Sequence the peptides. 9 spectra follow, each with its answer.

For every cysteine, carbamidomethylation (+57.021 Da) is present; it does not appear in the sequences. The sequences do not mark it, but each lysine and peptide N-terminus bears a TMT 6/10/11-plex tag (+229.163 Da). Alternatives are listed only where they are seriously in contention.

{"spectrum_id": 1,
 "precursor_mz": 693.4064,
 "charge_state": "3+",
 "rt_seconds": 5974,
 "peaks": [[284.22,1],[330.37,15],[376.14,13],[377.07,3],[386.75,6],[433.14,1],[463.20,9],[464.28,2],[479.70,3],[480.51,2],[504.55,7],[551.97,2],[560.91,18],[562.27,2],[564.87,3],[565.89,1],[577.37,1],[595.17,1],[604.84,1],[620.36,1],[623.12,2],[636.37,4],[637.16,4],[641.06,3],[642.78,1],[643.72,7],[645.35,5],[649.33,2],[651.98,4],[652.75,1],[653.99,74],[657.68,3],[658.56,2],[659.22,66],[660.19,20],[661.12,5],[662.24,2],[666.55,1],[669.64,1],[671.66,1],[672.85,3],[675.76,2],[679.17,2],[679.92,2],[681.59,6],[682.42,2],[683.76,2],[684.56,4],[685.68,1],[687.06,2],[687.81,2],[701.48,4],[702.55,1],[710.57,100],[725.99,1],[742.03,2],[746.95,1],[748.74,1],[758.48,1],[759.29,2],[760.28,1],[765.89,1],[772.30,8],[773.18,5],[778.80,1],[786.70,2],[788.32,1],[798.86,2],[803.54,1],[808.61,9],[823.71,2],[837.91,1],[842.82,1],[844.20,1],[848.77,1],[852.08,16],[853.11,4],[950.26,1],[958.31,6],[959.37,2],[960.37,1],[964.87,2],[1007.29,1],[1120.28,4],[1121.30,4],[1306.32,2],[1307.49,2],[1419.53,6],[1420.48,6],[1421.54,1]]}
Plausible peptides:
- STFSLGQGLWLPVSK - near certain, 99%
Modifications: only the fixed ones | Elemental formula: C92[13C]8H158N20[15N]2O25 | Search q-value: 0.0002
Annotation:
- 376.14: y_1
- 463.20: y_2
- 562.27: y_3
- 659.22: y_4
- 330.37: y_4 2+
- 772.30: y_5
- 386.75: y_5 2+
- 958.31: y_6
- 479.70: y_6 2+
- 564.87: y_8 2+
- 651.98: b_4
- 1120.28: b_9
- 560.91: b_9 2+
- 653.99: b_10 2+
- 1419.53: b_11
- 710.57: b_11 2+
- 808.61: b_13 2+
- 852.08: b_14 2+
- 377.07: y_1 isotope
- 464.28: y_2 isotope
- 660.19: y_4 isotope
- 773.18: y_5 isotope
- 959.37: y_6 isotope
- 1121.30: b_9 isotope
- 1420.48: b_11 isotope

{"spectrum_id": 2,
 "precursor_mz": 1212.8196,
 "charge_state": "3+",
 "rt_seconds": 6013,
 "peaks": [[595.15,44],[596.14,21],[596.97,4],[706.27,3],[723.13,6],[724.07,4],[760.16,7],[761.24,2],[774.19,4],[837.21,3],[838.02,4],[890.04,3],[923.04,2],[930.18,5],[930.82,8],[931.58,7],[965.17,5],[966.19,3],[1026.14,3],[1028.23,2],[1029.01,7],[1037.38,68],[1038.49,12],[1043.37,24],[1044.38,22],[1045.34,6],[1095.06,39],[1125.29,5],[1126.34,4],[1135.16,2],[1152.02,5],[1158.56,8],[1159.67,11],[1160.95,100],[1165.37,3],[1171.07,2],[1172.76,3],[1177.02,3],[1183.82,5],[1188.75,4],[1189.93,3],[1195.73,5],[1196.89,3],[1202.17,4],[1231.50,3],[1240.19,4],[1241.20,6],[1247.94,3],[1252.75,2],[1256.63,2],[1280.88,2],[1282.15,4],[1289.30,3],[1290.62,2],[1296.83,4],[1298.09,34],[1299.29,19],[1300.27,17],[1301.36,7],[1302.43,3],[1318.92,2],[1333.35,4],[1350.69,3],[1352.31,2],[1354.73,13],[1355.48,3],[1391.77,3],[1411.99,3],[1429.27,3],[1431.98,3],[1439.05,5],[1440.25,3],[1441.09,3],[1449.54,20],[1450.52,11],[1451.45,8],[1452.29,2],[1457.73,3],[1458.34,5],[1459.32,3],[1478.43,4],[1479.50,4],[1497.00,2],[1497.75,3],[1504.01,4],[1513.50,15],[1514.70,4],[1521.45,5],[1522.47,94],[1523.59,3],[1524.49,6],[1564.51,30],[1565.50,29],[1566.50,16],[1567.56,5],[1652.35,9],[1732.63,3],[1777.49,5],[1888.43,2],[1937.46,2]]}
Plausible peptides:
- DNEGDGLIDCMDPDCCLQSSCQNQPYCR - near certain, 99%
Modifications: only the fixed ones | Elemental formula: C139[13C]4H223N42[15N]O56S6 | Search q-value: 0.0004
Annotation:
- 595.15: y_4
- 723.13: y_5
- 837.21: y_6
- 1125.29: y_8
- 930.82: y_14 2+
- 1037.38: y_16 2+
- 1159.67: y_18 2+
- 1439.05: y_23 2+
- 760.16: b_5
- 1043.37: b_8
- 1158.56: b_9
- 1449.54: b_11
- 1564.51: b_12
- 1522.47: y_12-H2O
- 1160.95: b_18-H2O 2+ or b_18-NH3 2+
- 596.14: y_4 isotope
- 724.07: y_5 isotope
- 761.24: b_5 isotope
- 1126.34: y_8 isotope
- 1450.52: b_11 isotope
- 1565.50: b_12 isotope

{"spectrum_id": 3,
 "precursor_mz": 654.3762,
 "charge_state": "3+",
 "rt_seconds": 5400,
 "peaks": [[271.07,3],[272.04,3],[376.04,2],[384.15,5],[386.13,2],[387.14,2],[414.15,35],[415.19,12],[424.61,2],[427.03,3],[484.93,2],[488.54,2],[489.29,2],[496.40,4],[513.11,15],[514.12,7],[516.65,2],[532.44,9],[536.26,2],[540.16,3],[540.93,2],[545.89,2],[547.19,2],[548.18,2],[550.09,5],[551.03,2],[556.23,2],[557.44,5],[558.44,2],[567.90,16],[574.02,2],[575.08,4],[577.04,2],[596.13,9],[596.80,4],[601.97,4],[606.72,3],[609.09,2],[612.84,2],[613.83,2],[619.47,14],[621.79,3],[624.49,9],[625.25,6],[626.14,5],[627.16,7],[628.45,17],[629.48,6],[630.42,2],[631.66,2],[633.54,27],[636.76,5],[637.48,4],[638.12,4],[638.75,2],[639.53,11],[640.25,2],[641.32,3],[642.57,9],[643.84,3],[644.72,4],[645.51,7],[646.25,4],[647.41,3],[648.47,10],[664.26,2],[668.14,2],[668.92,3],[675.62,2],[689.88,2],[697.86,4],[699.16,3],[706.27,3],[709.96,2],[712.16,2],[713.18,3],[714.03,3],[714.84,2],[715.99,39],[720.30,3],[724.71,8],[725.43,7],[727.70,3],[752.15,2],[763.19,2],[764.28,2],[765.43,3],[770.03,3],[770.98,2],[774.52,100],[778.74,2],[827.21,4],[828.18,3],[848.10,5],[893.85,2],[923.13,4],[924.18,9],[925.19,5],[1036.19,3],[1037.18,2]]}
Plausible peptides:
- AGPGPAVAAAAAGGSLVPAAR - near certain, 99%
Modifications: only the fixed ones | Elemental formula: C83[13C]4H146N25[15N]O25 | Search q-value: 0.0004
Annotation:
- 414.15: y_4
- 513.11: y_5
- 713.18: y_7
- 532.44: b_11 2+
- 567.90: b_12 2+
- 596.13: b_13 2+
- 624.49: b_14 2+
- 774.52: b_17 2+
- 715.99: b_16-H2O 2+
- 648.47: precursor-H2O 3+
- 415.19: y_4 isotope
- 514.12: y_5 isotope

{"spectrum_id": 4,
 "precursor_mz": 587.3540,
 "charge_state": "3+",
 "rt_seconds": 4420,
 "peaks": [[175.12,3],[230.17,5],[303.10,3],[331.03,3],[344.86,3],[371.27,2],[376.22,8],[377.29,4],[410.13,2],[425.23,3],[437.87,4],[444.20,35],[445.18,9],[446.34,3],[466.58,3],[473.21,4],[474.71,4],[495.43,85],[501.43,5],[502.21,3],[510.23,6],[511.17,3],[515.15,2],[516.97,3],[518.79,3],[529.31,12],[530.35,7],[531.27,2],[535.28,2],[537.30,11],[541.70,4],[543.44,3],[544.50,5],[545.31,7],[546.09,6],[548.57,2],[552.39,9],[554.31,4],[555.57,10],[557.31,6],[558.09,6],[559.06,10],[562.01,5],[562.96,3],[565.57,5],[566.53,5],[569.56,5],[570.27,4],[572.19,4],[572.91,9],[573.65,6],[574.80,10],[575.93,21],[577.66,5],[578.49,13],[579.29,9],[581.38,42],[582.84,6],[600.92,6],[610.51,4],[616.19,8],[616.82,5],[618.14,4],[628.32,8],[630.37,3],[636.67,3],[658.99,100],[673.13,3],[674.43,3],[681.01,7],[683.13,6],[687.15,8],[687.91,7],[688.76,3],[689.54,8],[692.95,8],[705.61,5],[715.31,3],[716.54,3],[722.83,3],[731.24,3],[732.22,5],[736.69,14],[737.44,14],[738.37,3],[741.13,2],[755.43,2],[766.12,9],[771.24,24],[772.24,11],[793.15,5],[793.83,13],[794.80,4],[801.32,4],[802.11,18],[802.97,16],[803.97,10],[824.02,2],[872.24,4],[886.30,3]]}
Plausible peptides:
- TKWDVLDGVIR - near certain, 99%
Modifications: only the fixed ones | Elemental formula: C75[13C]8H136N18[15N]2O21 | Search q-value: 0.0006
Annotation:
- 444.20: y_4
- 559.06: y_5
- 771.24: y_7
- 886.30: y_8
- 331.03: b_1
- 495.43: b_4 2+
- 658.99: b_7 2+
- 736.69: b_9 2+
- 793.83: b_10 2+
- 581.38: precursor-H2O 3+
- 445.18: y_4 isotope
- 772.24: y_7 isotope

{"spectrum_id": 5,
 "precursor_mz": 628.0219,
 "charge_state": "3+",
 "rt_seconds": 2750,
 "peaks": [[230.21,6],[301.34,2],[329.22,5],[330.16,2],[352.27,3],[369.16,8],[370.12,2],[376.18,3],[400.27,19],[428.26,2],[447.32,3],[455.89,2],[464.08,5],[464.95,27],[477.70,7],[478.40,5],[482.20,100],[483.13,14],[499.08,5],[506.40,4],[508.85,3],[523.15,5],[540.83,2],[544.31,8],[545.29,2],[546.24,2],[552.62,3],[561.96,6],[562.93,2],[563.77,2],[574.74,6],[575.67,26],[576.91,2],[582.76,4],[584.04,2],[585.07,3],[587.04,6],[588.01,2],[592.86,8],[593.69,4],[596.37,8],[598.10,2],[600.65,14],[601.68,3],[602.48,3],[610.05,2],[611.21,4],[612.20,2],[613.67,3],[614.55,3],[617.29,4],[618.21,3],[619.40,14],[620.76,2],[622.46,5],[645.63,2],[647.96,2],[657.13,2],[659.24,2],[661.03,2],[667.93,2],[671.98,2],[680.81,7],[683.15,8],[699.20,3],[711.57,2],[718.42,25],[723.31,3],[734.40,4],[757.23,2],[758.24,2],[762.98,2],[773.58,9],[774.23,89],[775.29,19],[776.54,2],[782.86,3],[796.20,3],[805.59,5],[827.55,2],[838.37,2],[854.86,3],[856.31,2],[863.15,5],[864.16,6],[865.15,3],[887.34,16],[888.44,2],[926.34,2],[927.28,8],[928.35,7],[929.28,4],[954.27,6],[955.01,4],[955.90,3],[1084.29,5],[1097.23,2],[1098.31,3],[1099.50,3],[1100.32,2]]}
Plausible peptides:
- APTVCPVPPEQTK - very likely, 90%
Modifications: only the fixed ones | Elemental formula: C78[13C]8H142N18[15N]2O24S | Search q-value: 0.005
Annotation:
- 376.18: y_1
- 464.95: y_6 2+
- 499.08: b_3
- 598.10: b_4
- 758.24: b_5
- 954.27: b_7
- 683.15: y_10-H2O 2+

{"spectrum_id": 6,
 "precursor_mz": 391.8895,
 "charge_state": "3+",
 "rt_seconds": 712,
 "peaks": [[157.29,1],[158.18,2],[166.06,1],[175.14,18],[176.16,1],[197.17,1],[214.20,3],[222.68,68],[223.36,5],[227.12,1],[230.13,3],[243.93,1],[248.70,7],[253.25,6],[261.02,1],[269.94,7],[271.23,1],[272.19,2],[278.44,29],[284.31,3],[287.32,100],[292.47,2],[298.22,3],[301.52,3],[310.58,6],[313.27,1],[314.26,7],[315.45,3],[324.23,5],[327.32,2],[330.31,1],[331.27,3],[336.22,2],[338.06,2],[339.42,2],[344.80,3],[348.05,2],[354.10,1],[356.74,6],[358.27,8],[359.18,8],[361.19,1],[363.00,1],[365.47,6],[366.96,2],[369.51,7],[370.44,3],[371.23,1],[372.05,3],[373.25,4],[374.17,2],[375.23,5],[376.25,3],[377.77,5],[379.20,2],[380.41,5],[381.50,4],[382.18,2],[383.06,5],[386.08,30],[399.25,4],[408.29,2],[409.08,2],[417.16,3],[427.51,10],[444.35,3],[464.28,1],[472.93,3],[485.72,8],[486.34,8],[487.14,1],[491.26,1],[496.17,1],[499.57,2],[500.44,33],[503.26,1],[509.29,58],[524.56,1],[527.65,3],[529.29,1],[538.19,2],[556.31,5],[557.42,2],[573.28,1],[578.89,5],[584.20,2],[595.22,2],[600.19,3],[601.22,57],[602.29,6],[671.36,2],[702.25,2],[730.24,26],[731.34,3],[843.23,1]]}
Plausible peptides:
- QQDEIRR - near certain, 99%
Modifications: only the fixed ones | Elemental formula: C45[13C]4H85N16[15N]O16 | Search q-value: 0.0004
Annotation:
- 175.14: y_1
- 331.27: y_2
- 444.35: y_3
- 222.68: y_3 2+
- 287.32: y_4 2+
- 344.80: y_5 2+
- 358.27: b_1
- 486.34: b_2
- 601.22: b_3
- 730.24: b_4
- 500.44: b_6 2+
- 314.26: y_2-NH3
- 278.44: y_4-H2O 2+
- 386.08: precursor-H2O 3+
- 602.29: b_3 isotope
- 731.34: b_4 isotope

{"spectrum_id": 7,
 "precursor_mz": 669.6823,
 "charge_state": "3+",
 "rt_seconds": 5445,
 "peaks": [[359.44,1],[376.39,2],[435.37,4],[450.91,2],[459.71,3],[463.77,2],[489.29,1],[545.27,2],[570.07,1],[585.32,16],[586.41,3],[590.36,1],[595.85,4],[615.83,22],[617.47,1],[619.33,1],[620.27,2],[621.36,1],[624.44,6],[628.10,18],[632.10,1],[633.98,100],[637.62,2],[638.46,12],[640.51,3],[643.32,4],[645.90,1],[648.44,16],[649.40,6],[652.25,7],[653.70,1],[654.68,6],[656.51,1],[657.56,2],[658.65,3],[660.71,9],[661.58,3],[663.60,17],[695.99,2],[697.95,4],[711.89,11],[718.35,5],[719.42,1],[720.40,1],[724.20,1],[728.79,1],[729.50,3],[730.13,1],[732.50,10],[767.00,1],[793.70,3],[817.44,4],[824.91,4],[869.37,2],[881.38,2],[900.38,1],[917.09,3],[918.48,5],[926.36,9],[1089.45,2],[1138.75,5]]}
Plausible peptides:
- CSIAGVTYGHFPELAR - near certain, 99%
Modifications: only the fixed ones | Elemental formula: C87[13C]4H140N23[15N]O25S | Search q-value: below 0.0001
Annotation:
- 585.32: y_5
- 732.50: y_6
- 869.37: y_7
- 435.37: y_7 2+
- 926.36: y_8
- 463.77: y_8 2+
- 595.85: y_10 2+
- 718.35: b_5
- 817.44: b_6
- 918.48: b_7
- 638.46: b_10 2+
- 711.89: b_11 2+
- 824.91: b_13 2+
- 917.09: b_15 2+
- 643.32: b_4-H2O
- 663.60: precursor-H2O 3+
- 586.41: y_5 isotope
- 719.42: b_5 isotope

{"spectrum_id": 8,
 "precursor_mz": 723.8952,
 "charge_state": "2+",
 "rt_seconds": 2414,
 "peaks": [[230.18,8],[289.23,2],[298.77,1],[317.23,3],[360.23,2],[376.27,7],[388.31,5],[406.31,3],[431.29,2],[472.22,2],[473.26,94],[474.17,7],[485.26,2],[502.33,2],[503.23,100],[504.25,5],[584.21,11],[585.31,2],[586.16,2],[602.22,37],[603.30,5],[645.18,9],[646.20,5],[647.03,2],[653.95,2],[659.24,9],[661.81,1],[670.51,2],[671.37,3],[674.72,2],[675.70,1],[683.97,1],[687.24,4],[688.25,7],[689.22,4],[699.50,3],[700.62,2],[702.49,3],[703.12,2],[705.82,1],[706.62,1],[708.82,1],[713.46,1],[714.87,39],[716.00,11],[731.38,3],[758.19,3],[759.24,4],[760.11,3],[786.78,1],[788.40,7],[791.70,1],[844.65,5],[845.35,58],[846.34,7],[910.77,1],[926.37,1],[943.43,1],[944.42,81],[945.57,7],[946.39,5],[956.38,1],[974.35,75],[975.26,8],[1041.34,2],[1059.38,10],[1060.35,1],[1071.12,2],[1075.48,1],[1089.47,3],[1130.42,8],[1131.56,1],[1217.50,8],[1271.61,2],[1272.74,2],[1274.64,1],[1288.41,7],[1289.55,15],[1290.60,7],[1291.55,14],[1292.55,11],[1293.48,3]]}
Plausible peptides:
- SADVGGEEPK - near certain, 99%
Modifications: only the fixed ones | Elemental formula: C56[13C]8H105N13[15N]2O22 | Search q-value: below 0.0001
Annotation:
- 376.27: y_1
- 473.26: y_2
- 731.38: y_4
- 788.40: y_5
- 845.35: y_6
- 944.42: y_7
- 1059.38: y_8
- 1130.42: y_9
- 317.23: b_1
- 503.23: b_3
- 659.24: b_5
- 974.35: b_8
- 360.23: a_2
- 688.25: a_6
- 584.21: b_4-H2O or y_3-H2O
- 602.22: y_3 or b_4
- 714.87: precursor-H2O 2+
- 474.17: y_2 isotope
- 504.25: b_3 isotope
- 846.34: y_6 isotope
- 945.57: y_7 isotope
- 975.26: b_8 isotope
- 1060.35: y_8 isotope
- 1131.56: y_9 isotope

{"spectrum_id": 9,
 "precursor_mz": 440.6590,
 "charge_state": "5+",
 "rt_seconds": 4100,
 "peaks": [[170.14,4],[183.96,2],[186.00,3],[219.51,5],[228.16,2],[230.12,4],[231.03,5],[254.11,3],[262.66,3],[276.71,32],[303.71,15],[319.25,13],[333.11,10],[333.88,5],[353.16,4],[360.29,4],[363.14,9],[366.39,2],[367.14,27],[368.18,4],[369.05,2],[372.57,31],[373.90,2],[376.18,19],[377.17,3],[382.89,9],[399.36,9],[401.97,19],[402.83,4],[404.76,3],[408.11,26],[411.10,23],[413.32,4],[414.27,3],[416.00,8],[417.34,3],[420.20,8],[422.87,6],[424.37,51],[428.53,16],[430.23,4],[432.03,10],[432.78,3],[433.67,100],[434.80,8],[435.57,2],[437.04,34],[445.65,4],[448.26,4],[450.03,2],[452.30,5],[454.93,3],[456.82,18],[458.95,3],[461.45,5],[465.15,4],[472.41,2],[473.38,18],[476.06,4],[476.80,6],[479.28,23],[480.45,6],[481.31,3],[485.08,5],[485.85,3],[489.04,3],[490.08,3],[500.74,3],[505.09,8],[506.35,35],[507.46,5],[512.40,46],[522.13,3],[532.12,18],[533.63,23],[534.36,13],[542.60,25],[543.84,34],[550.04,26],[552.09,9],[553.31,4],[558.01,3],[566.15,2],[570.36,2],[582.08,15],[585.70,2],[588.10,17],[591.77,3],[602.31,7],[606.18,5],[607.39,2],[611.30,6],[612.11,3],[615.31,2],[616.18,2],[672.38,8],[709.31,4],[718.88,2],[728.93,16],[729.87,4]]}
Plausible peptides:
- HANIVTLHDIIHTEK - near certain, 99%
Modifications: only the fixed ones | Elemental formula: C93[13C]8H165N25[15N]2O27 | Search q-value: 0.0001
Annotation:
- 376.18: y_1
- 303.71: y_3 2+
- 408.11: y_8 3+
- 512.40: y_11 3+
- 367.14: b_1
- 276.71: b_3 2+
- 333.11: b_4 2+
- 382.89: b_5 2+
- 433.67: b_6 2+
- 411.10: b_9 3+
- 672.38: b_10 2+
- 728.93: b_11 2+
- 420.20: b_2-H2O
- 372.57: b_8 3+ or y_4 2+
- 437.04: precursor-H2O 5+
- 368.18: b_1 isotope
- 377.17: y_1 isotope

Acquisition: Taxon: Mus musculus. The study asks how loss of sacsin, the protein mutated in the inherited cerebellar ataxia ARSACS, causes cellular deficits. Sacsin knockout and wild type human SH-SY5Y cells and mouse primary cortical neurons were profiled by proteome, phosphoproteome, kinome and surfaceome analyses. The single run here is a TMT-multiplexed primary neuron proteome search result that combines both genotypes. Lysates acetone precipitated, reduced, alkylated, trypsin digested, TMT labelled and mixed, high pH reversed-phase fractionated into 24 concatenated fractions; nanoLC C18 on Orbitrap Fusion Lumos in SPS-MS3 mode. Protein digestion was performed with trypsin. Ions fragmented via CID. Expect fragment mass errors of up to 0.5 m/z.